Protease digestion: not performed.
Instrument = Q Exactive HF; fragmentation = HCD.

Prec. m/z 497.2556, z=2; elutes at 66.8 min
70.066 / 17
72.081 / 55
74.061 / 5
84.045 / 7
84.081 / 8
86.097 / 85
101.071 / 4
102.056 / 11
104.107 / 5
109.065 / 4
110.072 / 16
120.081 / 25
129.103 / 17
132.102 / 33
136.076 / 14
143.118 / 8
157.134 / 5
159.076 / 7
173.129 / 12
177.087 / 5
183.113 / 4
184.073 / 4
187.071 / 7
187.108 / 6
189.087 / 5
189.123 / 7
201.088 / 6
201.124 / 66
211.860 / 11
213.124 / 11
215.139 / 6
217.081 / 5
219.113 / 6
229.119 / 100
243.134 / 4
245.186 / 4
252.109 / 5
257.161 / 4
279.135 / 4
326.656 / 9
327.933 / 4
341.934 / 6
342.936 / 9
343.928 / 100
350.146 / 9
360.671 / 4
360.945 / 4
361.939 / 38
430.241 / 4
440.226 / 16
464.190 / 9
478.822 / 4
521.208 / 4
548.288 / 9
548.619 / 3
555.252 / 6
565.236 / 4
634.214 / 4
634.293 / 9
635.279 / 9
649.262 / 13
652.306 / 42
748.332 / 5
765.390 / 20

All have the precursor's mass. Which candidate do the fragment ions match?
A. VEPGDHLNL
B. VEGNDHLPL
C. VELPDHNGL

Candidate C. How many b and y ions match? 4 for A, 3 for B and 8 for C.

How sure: very high
Matched peaks: imm. P at 70.066, imm. V at 72.081, imm. E-H2O at 84.045, imm. L/I at 86.097, imm. E at 102.056, imm. H at 110.072, y1 at 132.102, y2 at 189.123, a2 at 201.124, EL-CO internal at 215.139, b2 at 229.119, EL internal at 243.134, HN internal at 252.109, y6^2+ at 326.656, PDH internal at 350.146, y4 at 440.226, PDHN internal at 464.190, PDHNG internal at 521.208, y5 at 555.252, y6-H2O at 634.293, y6-NH3 at 635.279, y6 at 652.306, y7 at 765.390